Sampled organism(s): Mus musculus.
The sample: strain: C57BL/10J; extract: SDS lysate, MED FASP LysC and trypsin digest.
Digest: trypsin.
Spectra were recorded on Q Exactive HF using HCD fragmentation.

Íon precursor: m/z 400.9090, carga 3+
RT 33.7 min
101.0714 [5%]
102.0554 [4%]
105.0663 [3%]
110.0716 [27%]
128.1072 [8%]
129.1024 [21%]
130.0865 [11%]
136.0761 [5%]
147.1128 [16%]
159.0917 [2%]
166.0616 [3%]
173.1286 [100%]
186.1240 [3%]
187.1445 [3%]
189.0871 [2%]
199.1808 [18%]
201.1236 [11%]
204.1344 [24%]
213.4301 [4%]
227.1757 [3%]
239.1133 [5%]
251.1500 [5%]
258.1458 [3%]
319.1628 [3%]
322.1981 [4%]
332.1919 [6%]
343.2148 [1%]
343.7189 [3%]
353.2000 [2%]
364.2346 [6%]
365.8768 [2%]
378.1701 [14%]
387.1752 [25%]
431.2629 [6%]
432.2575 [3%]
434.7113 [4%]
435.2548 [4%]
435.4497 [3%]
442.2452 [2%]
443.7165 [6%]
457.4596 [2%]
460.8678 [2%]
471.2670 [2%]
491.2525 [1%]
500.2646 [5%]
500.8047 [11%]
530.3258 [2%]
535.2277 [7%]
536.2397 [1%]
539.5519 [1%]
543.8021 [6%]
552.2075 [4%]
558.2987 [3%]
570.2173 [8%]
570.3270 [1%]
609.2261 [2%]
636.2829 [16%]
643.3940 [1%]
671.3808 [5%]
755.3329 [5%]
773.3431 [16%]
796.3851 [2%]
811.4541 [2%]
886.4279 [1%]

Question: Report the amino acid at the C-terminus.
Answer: K = lysine.

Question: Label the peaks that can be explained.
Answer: 147.1128 (y1), 332.1919 (y3), 431.2629 (y4), 530.3258 (y5), 500.8047 (y9++), 201.1236 (b2), 471.2670 (b4), 558.2987 (b5), 671.3808 (b6), 129.1024 (y1-H2O), 130.0865 (y1-NH3), 258.1458 (y2-NH3), 173.1286 (a2), 101.0714 (imm. Q)

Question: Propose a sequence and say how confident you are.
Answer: SINRSLVVGQK, confident
Likely co-fragmented peptide: SIIIHTSEDGK/3 at m/z 400.55, with 204.1344 (y2), 319.1628 (y3), 636.2829 (y6), 773.3431 (y7), 886.4279 (y8)